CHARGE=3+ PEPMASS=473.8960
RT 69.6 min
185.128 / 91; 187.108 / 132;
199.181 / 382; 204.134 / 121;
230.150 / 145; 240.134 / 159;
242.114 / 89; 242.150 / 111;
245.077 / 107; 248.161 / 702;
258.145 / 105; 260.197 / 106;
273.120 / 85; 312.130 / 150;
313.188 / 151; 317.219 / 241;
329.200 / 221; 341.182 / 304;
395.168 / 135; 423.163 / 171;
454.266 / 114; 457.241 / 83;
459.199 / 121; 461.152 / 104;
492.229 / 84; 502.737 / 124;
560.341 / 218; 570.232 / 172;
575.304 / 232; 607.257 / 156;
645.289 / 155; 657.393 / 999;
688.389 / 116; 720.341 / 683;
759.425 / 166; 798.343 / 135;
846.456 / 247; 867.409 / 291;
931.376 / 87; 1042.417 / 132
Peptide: LQSSHFLDEDTK
Confidence in the match: 0.99
Chemical formula: C61H94N16O23
Monoisotopic mass: 1418.6678 Da
Bonds covered: 7 of 11
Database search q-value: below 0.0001
Species: Chlorobaculum tepidum
Observed mass: 1418.666 Da
Matched peaks:
- 248.16: y2
- 492.23: y4
- 607.26: y5
- 720.34: y6
- 867.41: y7
- 502.74: y8++
- 242.15: b2
- 230.15: y2-H2O
- 645.29: y11-NH3++
- 312.13: int. SSH
- 459.20: int. SSHF
- 461.15: int. DEDT

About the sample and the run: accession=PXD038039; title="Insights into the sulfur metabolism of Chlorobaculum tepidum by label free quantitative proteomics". The sample analysed here came from Chlorobaculum tepidum TLS. Sample details: material: whole cell lysate; time: 20 hours post incubation. The proteins were cleaved with trypsin. Fragmentation used: HCD.